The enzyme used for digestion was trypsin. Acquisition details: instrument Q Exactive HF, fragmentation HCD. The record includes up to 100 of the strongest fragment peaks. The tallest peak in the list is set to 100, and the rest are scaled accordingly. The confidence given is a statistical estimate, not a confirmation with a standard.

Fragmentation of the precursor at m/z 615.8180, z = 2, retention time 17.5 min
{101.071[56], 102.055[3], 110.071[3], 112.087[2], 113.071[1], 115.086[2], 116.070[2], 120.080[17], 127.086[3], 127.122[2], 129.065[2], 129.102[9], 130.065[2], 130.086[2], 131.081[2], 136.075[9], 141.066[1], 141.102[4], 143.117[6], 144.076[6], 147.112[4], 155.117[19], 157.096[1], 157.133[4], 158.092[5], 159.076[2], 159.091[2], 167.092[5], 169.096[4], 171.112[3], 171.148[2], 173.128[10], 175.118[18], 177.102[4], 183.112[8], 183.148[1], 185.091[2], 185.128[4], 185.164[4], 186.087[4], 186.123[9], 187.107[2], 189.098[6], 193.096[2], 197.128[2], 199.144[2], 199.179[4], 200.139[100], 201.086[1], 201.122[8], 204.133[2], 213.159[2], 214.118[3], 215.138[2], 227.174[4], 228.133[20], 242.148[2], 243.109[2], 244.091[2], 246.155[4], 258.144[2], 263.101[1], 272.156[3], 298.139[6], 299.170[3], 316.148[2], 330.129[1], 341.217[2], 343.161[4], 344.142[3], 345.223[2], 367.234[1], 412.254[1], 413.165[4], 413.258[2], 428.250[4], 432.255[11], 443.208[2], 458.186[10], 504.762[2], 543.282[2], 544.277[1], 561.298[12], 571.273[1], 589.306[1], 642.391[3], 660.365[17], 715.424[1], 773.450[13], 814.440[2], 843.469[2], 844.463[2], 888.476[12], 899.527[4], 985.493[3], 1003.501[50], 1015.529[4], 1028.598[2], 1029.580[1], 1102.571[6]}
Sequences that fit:
- [Carbamidomethyl]-AVDDLVESVAR (good, 85%)
Molecular formula: C51H87N15O20
Calculated monoisotopic mass: 1229.6252 Da
Mass error: -3.0 ppm
Intensity explained: 62%
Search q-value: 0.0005
Stretches of unproven order: none
Fragment ions: y1+ at 175.12; y2+ at 246.16; y3+ at 345.22; y4+ at 432.26; y5+ at 561.30; y6+ at 660.37; y7+ at 773.45; y8+ at 888.48; y9+ at 1003.50; y10+ at 1102.57; b1+ at 129.07; b2+ at 228.13; b3+ at 343.16; b4+ at 458.19; b5+ at 571.27; y1-NH3+ at 158.09; y5-H2O+ at 543.28; a1+ at 101.07; a2+ at 200.14; internal VA-CO at 143.12; internal SV-H2O at 169.10; internal VA at 171.11; internal LV-CO at 185.16; internal SV at 187.11; internal LV at 213.16; internal SVA at 258.14; internal VES-H2O at 298.14; internal VES at 316.15; internal VDD at 330.13; internal DDL at 344.14; E immonium at 102.06; R-NH3 immonium at 112.09